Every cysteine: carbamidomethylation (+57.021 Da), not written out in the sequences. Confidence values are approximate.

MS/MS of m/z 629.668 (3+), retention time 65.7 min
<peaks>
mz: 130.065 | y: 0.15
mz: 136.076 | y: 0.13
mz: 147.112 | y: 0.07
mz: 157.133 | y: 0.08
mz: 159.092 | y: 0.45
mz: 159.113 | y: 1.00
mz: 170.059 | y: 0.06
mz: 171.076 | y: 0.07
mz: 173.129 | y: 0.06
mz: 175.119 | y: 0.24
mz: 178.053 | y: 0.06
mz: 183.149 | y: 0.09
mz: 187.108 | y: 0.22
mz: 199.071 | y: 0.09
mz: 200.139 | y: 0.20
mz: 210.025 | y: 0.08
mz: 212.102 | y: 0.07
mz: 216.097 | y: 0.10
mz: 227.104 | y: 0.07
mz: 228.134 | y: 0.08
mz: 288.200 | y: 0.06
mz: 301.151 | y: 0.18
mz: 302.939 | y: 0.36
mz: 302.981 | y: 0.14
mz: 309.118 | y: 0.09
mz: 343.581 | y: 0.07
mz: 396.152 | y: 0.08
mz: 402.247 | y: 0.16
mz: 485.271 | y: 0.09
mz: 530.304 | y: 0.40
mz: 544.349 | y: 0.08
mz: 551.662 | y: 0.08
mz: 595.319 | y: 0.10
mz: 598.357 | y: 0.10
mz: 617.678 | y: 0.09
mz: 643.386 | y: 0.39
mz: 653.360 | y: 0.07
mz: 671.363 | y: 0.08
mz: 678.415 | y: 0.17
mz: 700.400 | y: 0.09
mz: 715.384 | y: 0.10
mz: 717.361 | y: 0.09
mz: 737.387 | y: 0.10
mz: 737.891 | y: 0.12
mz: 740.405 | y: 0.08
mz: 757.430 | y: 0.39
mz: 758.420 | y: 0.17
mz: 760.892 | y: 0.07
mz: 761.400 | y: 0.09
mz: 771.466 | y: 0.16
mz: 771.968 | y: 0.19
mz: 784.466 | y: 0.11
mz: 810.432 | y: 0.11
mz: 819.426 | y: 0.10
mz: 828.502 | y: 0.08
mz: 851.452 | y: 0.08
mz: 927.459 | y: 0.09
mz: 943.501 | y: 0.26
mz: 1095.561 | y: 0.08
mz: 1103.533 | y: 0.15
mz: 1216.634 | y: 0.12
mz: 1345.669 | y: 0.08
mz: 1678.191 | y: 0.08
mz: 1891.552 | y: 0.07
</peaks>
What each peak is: W immonium at 159.092 | a2 at 159.113 | y1 at 175.119 | b2 at 187.108 | int. NI-CO at 200.139 | int. NI at 228.134 | y2 at 288.200 | b3 at 301.151 | y3 at 402.247 | int. NIKE at 485.271 | y4 at 530.304 | y5 at 643.386 | b6-H2O at 653.360 | b6 at 671.363 | y11(2+) at 737.387 | y11(2+) 13C at 737.891 | y6-NH3 at 740.405 | y6 at 757.430 | b7 at 784.466 | b8-NH3 at 927.459 | y7 at 943.501 | y8 at 1103.533 | y9 at 1216.634 | y10 at 1345.669
Assignment: SVNIKEICWNLQNIR
Assignment confidence: confident, 99%
Modified residues: only the fixed ones | Bond coverage: 13 of 14 | Protein match: Serrate RNA effector molecule homolog (SRRT, Q9BXP5)

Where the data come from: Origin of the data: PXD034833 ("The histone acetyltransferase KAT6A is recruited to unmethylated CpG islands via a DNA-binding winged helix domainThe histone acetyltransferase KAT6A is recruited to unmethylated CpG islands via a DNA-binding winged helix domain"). Taxon: Homo sapiens. Affinity purification–mass spectrometry to identify interaction partners of the histone acetyltransferase KAT6A. FLAG-HA-tagged wild-type KAT6A, a winged helix WH1 KQ-AA DNA-binding mutant and a FLAG-HA-GFP control were stably expressed in HEK293 cells and immunoprecipitated, in biological triplicates. Whole cell NP-40 extracts; FLAG M2 agarose immunoprecipitation; on-bead trypsin digestion after reduction/alkylation; nanoLC C18 25 cm, 50-min gradient; Q Exactive HF data-dependent top10 acquisition, label free. Sample details: strain: HEK293; material: cells; extract: FLAG immunoprecipitation. Protease: trypsin. The instrument was Q Exactive HF, and the fragmentation method was HCD.